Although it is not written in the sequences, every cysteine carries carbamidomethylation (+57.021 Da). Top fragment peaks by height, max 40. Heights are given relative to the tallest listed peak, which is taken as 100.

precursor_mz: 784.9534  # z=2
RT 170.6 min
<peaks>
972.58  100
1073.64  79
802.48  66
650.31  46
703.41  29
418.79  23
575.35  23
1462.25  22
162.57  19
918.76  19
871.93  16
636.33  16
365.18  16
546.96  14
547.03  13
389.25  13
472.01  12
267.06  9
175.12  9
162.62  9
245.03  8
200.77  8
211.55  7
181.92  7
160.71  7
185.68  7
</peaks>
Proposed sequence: [Gln->pyro-Glu]-QIASLTGLVQSVLTR (0.99)
PTMs: cyclisation to pyroglutamate on the N-terminus
Chemical formula: C69H121N19O22
Bond coverage: 7 of 14
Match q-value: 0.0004
Residues the ladder does not order: Q1-L5, G7-L8, S11-V12, L13-T14
Peak labels: y1 (175.12), y3 (389.25), y5 (575.35), y6 (703.41), y7 (802.48), y9 (972.58), y10 (1073.64), b4-H2O (365.18), b7-H2O (636.33)

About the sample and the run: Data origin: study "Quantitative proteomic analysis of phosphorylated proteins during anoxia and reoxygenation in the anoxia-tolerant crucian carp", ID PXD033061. Organism of origin: Carassius carassius. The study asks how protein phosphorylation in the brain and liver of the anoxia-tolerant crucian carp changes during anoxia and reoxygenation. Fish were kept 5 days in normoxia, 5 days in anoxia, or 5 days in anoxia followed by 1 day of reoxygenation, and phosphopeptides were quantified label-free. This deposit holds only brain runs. Peptides were produced with trypsin as the protease. Instrument of acquisition: Q Exactive.